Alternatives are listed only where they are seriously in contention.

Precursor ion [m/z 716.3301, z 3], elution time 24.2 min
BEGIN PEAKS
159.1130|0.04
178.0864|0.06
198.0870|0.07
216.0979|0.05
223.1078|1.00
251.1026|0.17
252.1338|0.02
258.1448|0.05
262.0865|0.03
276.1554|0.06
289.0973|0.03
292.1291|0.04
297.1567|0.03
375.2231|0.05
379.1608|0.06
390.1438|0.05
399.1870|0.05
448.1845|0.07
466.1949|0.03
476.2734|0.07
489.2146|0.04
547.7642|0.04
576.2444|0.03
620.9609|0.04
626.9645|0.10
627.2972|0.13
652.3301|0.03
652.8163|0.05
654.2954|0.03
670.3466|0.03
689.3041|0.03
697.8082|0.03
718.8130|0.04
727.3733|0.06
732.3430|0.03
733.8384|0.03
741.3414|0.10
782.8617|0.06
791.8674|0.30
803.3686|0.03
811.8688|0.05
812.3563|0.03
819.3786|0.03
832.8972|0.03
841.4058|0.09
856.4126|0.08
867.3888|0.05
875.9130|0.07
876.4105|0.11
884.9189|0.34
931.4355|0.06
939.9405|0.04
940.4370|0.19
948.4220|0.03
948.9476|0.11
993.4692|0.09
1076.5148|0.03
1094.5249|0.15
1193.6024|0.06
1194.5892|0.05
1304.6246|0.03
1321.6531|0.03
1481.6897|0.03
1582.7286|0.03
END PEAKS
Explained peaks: 276.1554: y2, 375.2231: y3, 476.2734: y4, 670.3466: y5, 727.3733: y6, 856.4126: y7, 993.4692: y8, 1094.5249: y9, 547.7642: y9++, 1193.6024: y10, 1321.6531: y11, 1481.6897: y12, 741.3414: y12++, 1582.7286: y13, 791.8674: y13++, 841.4058: y14++, 884.9189: y15++, 948.9476: y16++, 251.1026: b2, 379.1608: b3, 466.1949: b4, 258.1448: y2-H2O, 1076.5148: y9-H2O, 1304.6246: y11-NH3, 652.8163: y11-NH3++, 732.3430: y12-H2O++, 782.8617: y13-H2O++, 832.8972: y14-NH3++, 875.9130: y15-H2O++, 876.4105: y15-NH3++, 939.9405: y16-H2O++, 940.4370: y16-NH3++, 448.1845: b4-H2O, 223.1078: a2, 198.0870: QS-H2O internal, 216.0979: QS internal, 262.0865: TC[Carbamidomethyl] internal, 289.0973: C[Carbamidomethyl]Q internal, 292.1291: YQ internal, 390.1438: TC[Carbamidomethyl]Q internal, 489.2146: VTC[Carbamidomethyl]Q internal
Leading candidate: SYQSVTC[Carbamidomethyl]QVTHEGH[Carbamidomethyl]TVEK (0.90)
Calculated monoisotopic mass: 2145.9749 Da
Precursor mass error: -3.0 ppm
Intensity explained: 80%
Bonds covered: 15 of 17
Precursor neutral mass: 2145.968 Da
Order not fixed by the main ion series: S1-Y2, E17-K18

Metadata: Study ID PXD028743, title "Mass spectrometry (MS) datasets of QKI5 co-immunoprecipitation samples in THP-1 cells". The origin of the sample is Homo sapiens. Experimental condition: strain: THP-1; material: nuclear lysate; treatment: anti-QKI5 immunoprecipitation. enzyme=trypsin. Data were collected with HCD fragmentation on Q Exactive.